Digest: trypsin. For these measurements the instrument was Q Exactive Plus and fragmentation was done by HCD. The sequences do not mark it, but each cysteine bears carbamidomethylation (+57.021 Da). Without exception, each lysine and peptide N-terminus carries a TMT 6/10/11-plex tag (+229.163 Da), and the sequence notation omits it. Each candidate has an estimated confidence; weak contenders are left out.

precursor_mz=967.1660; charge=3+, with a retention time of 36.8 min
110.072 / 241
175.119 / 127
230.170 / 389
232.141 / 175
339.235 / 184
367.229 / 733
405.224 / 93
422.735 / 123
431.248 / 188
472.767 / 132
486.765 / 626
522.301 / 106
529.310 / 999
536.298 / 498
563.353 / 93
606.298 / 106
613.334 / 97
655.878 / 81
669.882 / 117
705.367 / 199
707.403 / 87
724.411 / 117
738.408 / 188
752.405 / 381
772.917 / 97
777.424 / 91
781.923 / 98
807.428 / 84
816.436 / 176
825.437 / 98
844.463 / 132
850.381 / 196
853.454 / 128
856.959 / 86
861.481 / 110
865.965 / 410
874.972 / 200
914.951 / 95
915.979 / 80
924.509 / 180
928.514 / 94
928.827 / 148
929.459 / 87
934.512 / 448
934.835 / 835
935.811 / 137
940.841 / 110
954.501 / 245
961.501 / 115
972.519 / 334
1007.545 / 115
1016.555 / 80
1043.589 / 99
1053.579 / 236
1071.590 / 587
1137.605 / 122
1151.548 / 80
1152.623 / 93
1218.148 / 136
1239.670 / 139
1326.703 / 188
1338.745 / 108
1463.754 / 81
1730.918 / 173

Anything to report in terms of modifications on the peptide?
Yes, record phosphorylation on S21.

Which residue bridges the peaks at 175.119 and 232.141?
The spacing comes out at 57.022. That corresponds to glycine (G), residue mass 57.021.

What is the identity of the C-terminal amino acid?
Arginine (R).

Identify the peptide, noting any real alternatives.
HPVGSHQVPGLHSSVVTTPGS(ph)PSLGR [0.99]

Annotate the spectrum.
110.072 imm H, 175.119 y1, 230.170 whole tag, 232.141 y2, 339.235 a1, 367.229 b1, 405.224 internal PGLH, 422.735 b6++, 486.765 b7++, 529.310 y5, 536.298 b8++, 563.353 b3, 606.298 internal PVGSHQ, 613.334 b10++, 669.882 b11++, 707.403 b5, 738.408 b12++, 752.405 y8-H3PO4, 772.917 b13-H2O++, 781.923 b13++, 816.436 b14-H2O++, 825.437 b14++, 844.463 b6, 850.381 y8, 853.454 y9-H3PO4, 865.965 b15-H2O++, 874.972 b15++, 914.951 y18++, 924.509 b16++, 934.512 precursor-H3PO4+++, 972.519 b7, 1016.555 b18-H2O++, 1043.589 a8, 1053.579 b8-H2O, 1071.590 b8, 1151.548 y11, 1218.148 y25-H3PO4++, 1239.670 y13-H3PO4, 1326.703 y14-H3PO4, 1338.745 b11, 1463.754 y15-H3PO4, 1730.918 b15-H2O

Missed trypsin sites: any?
It has none.